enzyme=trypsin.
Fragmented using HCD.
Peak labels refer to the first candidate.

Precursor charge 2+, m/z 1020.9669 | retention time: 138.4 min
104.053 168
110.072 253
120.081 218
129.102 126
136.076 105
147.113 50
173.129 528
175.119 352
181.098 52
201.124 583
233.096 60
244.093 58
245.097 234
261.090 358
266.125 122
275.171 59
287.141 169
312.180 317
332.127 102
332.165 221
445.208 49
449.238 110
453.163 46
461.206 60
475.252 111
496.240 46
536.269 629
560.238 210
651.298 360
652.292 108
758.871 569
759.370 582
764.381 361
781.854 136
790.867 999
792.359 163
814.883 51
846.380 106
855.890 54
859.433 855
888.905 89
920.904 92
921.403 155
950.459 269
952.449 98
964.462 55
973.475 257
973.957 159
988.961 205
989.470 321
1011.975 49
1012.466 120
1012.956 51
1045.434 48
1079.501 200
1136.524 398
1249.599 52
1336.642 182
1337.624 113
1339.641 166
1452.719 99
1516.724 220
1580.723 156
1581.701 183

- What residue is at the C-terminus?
  It is arginine (R).

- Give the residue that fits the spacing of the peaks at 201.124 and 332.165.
  Difference 131.041, in line with methionine (M) (residue mass 131.040).

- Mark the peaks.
  imm(M) 104.053; imm(H) 110.072; a2 173.129; y1 175.119; b2 201.124; int ME-CO 233.096; int PM[+15.9949] 245.097; int ME 261.090; y2 312.180; int PM[+15.9949]S 332.127; b3 332.165; y3 449.238; b4 461.206; y4 536.269; int PM[+15.9949]SLD 560.238; y5 651.298; y13-CH4SO(2+) 758.871; y13-CH4SO(2+) 13C 759.370; y6 764.381; y13(2+) 790.867; y14-H2O(2+) 846.380; y15-CH4SO(2+) 888.905; y15(2+) 920.904; y15(2+) 13C 921.403; y7 950.459; y9 1136.524; y10 1249.599; y11 1336.642; y13-CH4SO 1516.724; y13 1580.723

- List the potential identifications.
  SIMEPM[+15.9949]SLDAWLDSHHR 99%

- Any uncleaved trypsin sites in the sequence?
  None.

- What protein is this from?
  3-hydroxyanthranilate 3,4-dioxygenase (HAAO, P46952), residues 176 to 192.